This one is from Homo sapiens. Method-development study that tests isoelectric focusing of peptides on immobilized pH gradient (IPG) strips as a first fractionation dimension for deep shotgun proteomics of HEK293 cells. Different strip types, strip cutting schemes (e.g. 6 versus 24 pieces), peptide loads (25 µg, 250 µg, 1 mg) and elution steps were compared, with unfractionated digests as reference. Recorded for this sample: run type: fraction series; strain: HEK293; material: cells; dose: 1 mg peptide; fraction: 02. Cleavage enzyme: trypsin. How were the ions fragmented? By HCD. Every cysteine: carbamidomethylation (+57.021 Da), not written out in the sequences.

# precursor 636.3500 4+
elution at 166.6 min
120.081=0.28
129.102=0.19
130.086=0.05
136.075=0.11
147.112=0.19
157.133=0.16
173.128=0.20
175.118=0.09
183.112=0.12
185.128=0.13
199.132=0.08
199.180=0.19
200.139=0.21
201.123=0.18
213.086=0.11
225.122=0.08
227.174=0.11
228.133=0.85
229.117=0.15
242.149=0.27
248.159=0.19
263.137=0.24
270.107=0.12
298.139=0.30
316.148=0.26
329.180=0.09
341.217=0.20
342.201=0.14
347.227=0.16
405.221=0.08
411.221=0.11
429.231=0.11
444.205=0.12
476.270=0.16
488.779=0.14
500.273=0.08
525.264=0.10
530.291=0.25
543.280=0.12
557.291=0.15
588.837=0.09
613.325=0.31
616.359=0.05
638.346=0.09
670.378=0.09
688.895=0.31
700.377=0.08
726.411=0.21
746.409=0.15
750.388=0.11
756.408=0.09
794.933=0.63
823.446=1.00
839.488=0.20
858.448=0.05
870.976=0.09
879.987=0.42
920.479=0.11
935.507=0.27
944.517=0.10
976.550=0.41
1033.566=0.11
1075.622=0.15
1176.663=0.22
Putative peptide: [+43.0058]-ALLDSLQLGPDSLTVHLIHEVTK
Certainty: 0.99
Chemical formula: C113H188N30O36; Mass error: -3.7 ppm; Source protein: Neutral alpha-glucosidase AB (GANAB, Q14697); Precursor neutral mass: 2541.371 Da; Order taken from the database: A1-L2, D4-S5, L6-Q7, S12-L13
Explained peaks:
ion	m/z
y1-H2O	129.102
y1-NH3	130.086
y1	147.112
int SL-CO	173.128
int SL-H2O	183.112
int LL-CO	199.180
a2	200.139
int SL	201.123
int PD	213.086
int LL	227.174
b2	228.133
int LD	229.117
int LQ	242.149
y2	248.159
int GPD	270.107
int LDS-H2O	298.139
int LDS	316.148
int SLQ	329.180
b3	341.217
int LLD	342.201
y3	347.227
int LLDS	429.231
int DSLQ	444.205
y4	476.270
y8++	488.779
b5-H2O	525.264
y14+++	530.291
b5	543.280
y10++	588.837
y5	613.325
b6-H2O	638.346
y12++	688.895
y6	726.411
y13++	746.409
y14++	794.933
y15++	823.446
y7	839.488
y16-H2O++	870.976
y16++	879.987
y17-NH3++	935.507
y8	976.550
b10-H2O	1033.566
y9	1075.622
y10	1176.663